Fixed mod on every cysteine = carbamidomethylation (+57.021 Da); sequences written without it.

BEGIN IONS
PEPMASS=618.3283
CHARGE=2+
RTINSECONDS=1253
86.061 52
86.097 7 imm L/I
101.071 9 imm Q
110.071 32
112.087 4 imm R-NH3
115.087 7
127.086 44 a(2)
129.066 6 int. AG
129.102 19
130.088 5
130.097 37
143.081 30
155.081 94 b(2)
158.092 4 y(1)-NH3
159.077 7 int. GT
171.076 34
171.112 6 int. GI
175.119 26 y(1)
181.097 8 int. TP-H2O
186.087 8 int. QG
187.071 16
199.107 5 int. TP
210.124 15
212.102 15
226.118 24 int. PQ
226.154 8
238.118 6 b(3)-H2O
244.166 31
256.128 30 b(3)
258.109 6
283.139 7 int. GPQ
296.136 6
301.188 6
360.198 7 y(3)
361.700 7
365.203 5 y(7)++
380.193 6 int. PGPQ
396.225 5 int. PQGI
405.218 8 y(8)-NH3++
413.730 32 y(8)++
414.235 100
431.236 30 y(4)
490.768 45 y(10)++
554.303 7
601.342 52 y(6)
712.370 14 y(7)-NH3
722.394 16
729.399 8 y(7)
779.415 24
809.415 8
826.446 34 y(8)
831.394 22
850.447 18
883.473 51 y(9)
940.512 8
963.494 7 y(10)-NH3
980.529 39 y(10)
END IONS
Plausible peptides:
  PGTPGPQGIAGQR (prob. 99%)
Chemical formula: C52H86N18O17 | Calculated monoisotopic mass: 1234.6418 Da | Mass error: +0.2 ppm | Backbone bonds with an ion: 9 of 12 | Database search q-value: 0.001 | Protein match: Collagen alpha-1(I) chain (COL1A1, P02452) | Protein positions: 946-958 | Protein's organism: Homo sapiens | Precursor neutral mass: 1234.642 Da

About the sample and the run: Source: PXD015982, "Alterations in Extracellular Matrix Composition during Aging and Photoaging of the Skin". Species of origin: Homo sapiens. Protein cleavage by trypsin. Instrument used: LTQ Orbitrap Velos.